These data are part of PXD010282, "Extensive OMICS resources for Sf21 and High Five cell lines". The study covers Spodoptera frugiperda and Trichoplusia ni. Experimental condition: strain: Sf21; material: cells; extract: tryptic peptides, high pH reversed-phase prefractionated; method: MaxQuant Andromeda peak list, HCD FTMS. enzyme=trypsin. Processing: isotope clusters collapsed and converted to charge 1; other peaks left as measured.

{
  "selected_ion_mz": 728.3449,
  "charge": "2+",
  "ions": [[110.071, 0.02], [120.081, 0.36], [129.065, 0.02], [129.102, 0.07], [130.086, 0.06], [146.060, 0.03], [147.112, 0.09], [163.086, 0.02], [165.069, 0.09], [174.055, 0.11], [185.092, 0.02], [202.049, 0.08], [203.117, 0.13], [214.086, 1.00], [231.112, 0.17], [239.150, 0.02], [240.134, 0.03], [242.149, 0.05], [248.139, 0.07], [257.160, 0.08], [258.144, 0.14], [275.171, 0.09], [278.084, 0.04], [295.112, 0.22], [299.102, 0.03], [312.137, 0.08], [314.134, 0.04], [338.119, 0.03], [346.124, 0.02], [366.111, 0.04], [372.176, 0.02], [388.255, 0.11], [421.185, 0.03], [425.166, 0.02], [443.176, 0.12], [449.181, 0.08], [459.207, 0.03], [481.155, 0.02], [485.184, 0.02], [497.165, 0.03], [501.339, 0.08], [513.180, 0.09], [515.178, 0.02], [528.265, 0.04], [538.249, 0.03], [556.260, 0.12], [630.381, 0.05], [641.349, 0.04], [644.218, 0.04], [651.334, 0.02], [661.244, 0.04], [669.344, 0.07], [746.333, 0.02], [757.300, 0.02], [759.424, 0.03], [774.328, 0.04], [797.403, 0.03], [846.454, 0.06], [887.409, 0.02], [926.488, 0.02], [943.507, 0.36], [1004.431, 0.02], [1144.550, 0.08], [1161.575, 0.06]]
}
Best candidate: FM(+15.99)W(+31.99)PSEELLQK - 0.90
Modified residues: oxidation on M2 and dioxidation on W3 | Formula: C66H98N14O21S | Share of listed intensity explained: 54% | Bonds covered: 9 of 10 | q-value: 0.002 | Residues whose order the peaks leave open: F1-M2
Peak annotations: 147.112 is y1 +K | 275.171 is y2 +Q | 388.255 is y3 +L | 501.339 is y4 +L | 630.381 is y5 +E | 759.424 is y6 +E | 846.454 is y7 +S | 943.507 is y8 +P | 1161.575 is y9 +W(+31.99) | 295.112 is b2 +FM(+15.99) | 513.180 is b3 +W(+31.99) | 129.102 is y1-H2O | 130.086 is y1-NH3 | 257.160 is y2-H2O | 258.144 is y2-NH3 | 926.488 is y8-NH3 | 1144.550 is y9-NH3 | 231.112 is b2-CH4SO | 449.181 is b3-CH4SO | 1004.431 is b8-CH4SO | 485.184 is a3 | 314.134 is int PSE | 346.124 is int SEE | 372.176 is int EEL | 443.176 is int PSEE | 459.207 is int SEEL | 556.260 is int PSEEL | 669.344 is int PSEELL | 120.081 is immonium F